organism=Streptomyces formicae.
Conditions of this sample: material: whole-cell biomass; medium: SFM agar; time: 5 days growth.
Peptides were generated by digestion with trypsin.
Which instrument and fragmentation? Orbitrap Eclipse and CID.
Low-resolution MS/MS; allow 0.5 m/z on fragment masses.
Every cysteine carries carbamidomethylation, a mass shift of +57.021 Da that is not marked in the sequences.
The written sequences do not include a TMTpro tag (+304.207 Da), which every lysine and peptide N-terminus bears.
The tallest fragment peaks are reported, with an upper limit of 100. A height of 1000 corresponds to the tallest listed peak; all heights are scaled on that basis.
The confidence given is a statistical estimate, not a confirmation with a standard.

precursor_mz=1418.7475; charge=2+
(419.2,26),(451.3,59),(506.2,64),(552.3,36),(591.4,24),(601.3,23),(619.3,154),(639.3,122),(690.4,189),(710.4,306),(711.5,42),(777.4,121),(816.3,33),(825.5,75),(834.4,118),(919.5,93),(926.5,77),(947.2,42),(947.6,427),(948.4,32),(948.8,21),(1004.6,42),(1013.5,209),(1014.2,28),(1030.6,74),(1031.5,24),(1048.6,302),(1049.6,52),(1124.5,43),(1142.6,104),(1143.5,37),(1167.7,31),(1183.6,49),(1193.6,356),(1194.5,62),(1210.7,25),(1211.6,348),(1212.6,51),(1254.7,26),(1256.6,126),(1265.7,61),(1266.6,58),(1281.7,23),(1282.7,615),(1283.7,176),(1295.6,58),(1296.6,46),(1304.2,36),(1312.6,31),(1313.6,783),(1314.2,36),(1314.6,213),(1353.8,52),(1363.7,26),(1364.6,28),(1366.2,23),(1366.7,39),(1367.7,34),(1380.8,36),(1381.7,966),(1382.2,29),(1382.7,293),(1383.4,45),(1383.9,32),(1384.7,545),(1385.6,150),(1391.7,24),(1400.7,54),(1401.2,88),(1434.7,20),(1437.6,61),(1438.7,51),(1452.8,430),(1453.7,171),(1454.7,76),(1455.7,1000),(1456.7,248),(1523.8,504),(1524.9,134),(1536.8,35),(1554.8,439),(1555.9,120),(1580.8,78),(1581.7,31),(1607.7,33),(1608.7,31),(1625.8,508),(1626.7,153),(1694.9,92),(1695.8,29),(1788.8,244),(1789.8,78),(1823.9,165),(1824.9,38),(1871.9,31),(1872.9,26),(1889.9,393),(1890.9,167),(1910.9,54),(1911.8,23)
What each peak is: 451.3 [y1]; 552.3 [y2]; 639.3 [y3]; 710.4 [y4]; 825.5 [y5]; 926.5 [y6]; 1013.5 [y7]; 1142.6 [y8]; 1256.6 [y9]; 1313.6 [y10]; 1384.7 [y11]; 1455.7 [y12]; 1554.8 [y13]; 1625.8 [y14]; 1788.8 [y15]; 1889.9 [y16]; 419.2 [b1]; 506.2 [b2]; 619.3 [b3]; 690.4 [b4]; 777.4 [b5]; 834.4 [b6]; 947.6 [b7]; 1048.6 [b8]; 1211.6 [b9]; 1282.7 [b10]; 1381.7 [b11]; 1452.8 [b12]; 1523.8 [b13]; 1580.8 [b14]; 1694.9 [b15]; 1823.9 [b16]; 1910.9 [b17]; 1124.5 [y8-18]; 1295.6 [y10-18]; 1366.7 [y11-18]; 1437.6 [y12-18]; 1536.8 [y13-18]; 1607.7 [y14-18]; 1871.9 [y16-18]; 601.3 [b3-18]; 816.3 [b6-18]; 1030.6 [b8-18]; 1193.6 [b9-18]; 1265.7 [b10-17]; 1363.7 [b11-18]; 1364.6 [b11-17]; 1434.7 [b12-18]; 591.4 [a3]; 919.5 [a7]; 1183.6 [a9]; 1254.7 [a10]; 1353.8 [a11]; 711.5 [y4+i]; 948.4 [b7+i]; 1049.6 [b8+i]; 1143.5 [y8+i]; 1212.6 [b9+i]; 1266.6 [b10-17+i]; 1283.7 [b10+i]; 1385.6 [y11+i]; 1453.7 [b12+i]; 1456.7 [y12+i]; 1524.9 [b13+i]; 1555.9 [y13+i]; 1581.7 [b14+i]; 1626.7 [y14+i]; 1695.8 [b15+i]; 1789.8 [y15+i]; 1824.9 [b16+i]; 1890.9 [y16+i]; 1911.8 [b17+i]
Likeliest peptide: NSIASGITYAVAAGNESTDASTK
Confidence: confident, 99%
PTMs: only the fixed ones; Chemical formula: C108[13C]14H200N28[15N]4O44; Calculated mass: 2835.4747 Da